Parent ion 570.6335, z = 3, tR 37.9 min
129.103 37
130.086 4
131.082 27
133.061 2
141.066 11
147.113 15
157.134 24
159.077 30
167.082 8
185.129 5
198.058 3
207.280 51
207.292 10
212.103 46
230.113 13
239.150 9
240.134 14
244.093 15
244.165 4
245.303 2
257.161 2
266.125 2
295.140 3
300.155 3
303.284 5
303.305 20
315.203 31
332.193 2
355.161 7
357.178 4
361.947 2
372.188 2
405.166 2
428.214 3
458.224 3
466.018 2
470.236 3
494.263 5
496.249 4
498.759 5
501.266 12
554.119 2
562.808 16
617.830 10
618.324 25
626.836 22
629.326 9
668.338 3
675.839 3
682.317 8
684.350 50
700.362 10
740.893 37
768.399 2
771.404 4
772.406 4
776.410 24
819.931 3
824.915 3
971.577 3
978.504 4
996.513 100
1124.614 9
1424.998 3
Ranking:
  ASALDQKPQAAQGEPAK	0.99
Modified residues: none | Calculated monoisotopic mass: 1708.8744 Da | Intensity explained: 79% | From protein: Msx2-interacting protein (Spen, Q62504) | Taxon: Mus musculus | Neutral mass: 1708.879 Da | Residues whose order the peaks leave open: P8-Q9, G13-E14, P15-A16
Assigned peaks:
147.113,y1
315.203,y3
501.266,y5
629.326,y6
700.362,y7
771.404,y8
996.513,y10
498.759,y10 2+
1124.614,y11
562.808,y11 2+
626.836,y12 2+
684.350,y13 2+
740.893,y14 2+
494.263,y14 3+
776.410,y15 2+
819.931,y16 2+
159.077,b2
230.113,b3
458.224,b5
129.103,y1-H2O
130.086,y1-NH3
978.504,y10-H2O
617.830,y12-H2O 2+
618.324,y12-NH3 2+
675.839,y13-NH3 2+
141.066,b2-H2O
212.103,b3-H2O
131.082,a2
157.134,int. AL-CO
185.129,int. AL
244.093,int. DQ
257.161,int. QK
300.155,int. ALD
355.161,int. GEPA
357.178,int. LDQ
372.188,int. DQK
428.214,int. ALDQ
496.249,int. PQAAQ

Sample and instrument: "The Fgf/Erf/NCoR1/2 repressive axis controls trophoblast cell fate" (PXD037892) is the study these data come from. Sample species: Mus musculus. Conditions of this sample: strain: TSGFP trophoblast stem cell line; material: trophoblast stem cells; genotype: Tbl1x-3xFlag overexpression; treatment: PD0325901; dose: 3 µM; extract: anti-FLAG co-immunoprecipitation of nuclear extract, on-bead digest; method: Q Exactive HF. Digestion was done with trypsin. Fragmented by HCD.